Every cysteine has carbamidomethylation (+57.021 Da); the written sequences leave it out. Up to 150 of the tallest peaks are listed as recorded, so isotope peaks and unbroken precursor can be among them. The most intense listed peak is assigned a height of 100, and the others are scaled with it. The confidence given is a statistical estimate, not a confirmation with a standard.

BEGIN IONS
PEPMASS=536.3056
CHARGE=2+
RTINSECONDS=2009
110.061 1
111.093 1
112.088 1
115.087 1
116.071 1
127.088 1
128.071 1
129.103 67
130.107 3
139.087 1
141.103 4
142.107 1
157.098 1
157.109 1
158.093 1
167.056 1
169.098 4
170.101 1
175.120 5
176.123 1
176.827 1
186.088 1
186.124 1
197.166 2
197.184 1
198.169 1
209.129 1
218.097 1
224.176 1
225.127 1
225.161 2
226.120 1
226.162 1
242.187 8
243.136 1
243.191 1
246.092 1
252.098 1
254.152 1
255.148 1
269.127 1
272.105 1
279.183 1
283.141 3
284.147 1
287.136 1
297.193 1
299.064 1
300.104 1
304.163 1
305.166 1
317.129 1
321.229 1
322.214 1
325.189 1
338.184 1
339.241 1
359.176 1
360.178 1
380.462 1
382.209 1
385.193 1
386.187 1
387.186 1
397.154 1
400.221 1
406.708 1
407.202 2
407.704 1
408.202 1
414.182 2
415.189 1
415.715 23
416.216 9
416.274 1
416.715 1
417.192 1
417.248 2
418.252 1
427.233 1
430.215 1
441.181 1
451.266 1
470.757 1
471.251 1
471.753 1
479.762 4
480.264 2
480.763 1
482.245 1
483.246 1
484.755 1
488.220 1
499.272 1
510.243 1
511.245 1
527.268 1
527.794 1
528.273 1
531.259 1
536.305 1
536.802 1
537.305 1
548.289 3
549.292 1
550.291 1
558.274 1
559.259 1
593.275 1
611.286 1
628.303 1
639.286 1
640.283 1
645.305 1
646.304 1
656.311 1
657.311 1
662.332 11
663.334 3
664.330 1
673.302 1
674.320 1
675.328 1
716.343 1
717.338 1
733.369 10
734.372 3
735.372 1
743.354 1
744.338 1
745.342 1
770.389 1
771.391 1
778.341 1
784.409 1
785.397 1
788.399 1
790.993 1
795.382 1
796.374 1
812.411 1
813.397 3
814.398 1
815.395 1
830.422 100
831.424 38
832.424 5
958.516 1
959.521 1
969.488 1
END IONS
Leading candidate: LKPANMLER 99%
Formula: C46H82N14O13S | Matched intensity: 76% | Source protein: N-alpha-acetyltransferase 15, NatA auxiliary subunit (NAA15, Q9BXJ9) | Position in protein: 268-276 | Protein's organism: Homo sapiens | Order not shown by the fragments: none
Fragment matches: 175.12 [y(1)+], 304.16 [y(2)+], 417.25 [y(3)+], 548.29 [y(4)+], 662.33 [y(5)+], 733.37 [y(6)+], 830.42 [y(7)+], 415.72 [y(7)++], 958.52 [y(8)+], 479.76 [y(8)++], 242.19 [b(2)+], 339.24 [b(3)+], 157.11 [y(1)-H2O+], 158.09 [y(1)-NH3+], 287.14 [y(2)-NH3+], 400.22 [y(3)-NH3+], 531.26 [y(4)-NH3+], 645.31 [y(5)-NH3+], 716.34 [y(6)-NH3+], 812.41 [y(7)-H2O+], 813.40 [y(7)-NH3+], 406.71 [y(7)-H2O++], 407.20 [y(7)-NH3++], 470.76 [y(8)-H2O++], 471.25 [y(8)-NH3++], 224.18 [b(2)-H2O+], 225.16 [b(2)-NH3+], 321.23 [b(3)-H2O+], 322.21 [b(3)-NH3+], 254.15 [b(5)-NH3++], 527.79 [precursor-NH3++], 536.31 [precursor++], 141.10 [int(PA-CO)], 169.10 [int(PA)], 186.09 [int(AN)], 218.10 [int(NM-CO)], 225.13 [int(LE-H2O)], 243.14 [int(LE)], 246.09 [int(NM)], 283.14 [int(PAN)], 297.19 [int(KPA)], 317.13 [int(ANM)], 359.18 [int(NML)], 414.18 [int(PANM)], 430.22 [int(ANML)], 488.22 [int(NMLE)], 527.27 [int(PANML)], 656.31 [int(PANMLE)], 112.09 [immonium R-NH3], 142.11 [int(PA-CO) isotope], 170.10 [int(PA) isotope], 176.12 [y(1)+ isotope], 226.16 [b(2)-NH3+ isotope], 243.19 [b(2)+ isotope], 284.15 [int(PAN) isotope], 305.17 [y(2)+ isotope], 360.18 [int(NML) isotope], 407.70 [y(7)-NH3++ isotope], 408.20 [y(7)-NH3++ 2nd isotope], 415.19 [int(PANM) isotope], 416.22 [y(7)++ isotope], 416.72 [y(7)++ 2nd isotope], 418.25 [y(3)+ isotope], 471.75 [y(8)-NH3++ isotope], 480.26 [y(8)++ isotope], 480.76 [y(8)++ 2nd isotope], 528.27 [int(PANML) isotope], 536.80 [precursor++ isotope], 537.31 [precursor++ 2nd isotope], 549.29 [y(4)+ isotope], 550.29 [y(4)+ 2nd isotope], 646.30 [y(5)-NH3+ isotope], 657.31 [int(PANMLE) isotope], 663.33 [y(5)+ isotope], 734.37 [y(6)+ isotope], 735.37 [y(6)+ 2nd isotope], 814.40 [y(7)-NH3+ isotope], 815.40 [y(7)-NH3+ 2nd isotope], 831.42 [y(7)+ isotope], 832.42 [y(7)+ 2nd isotope], 959.52 [y(8)+ isotope]

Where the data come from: The origin of the sample is Homo sapiens. Peptide fragmentation: HCD.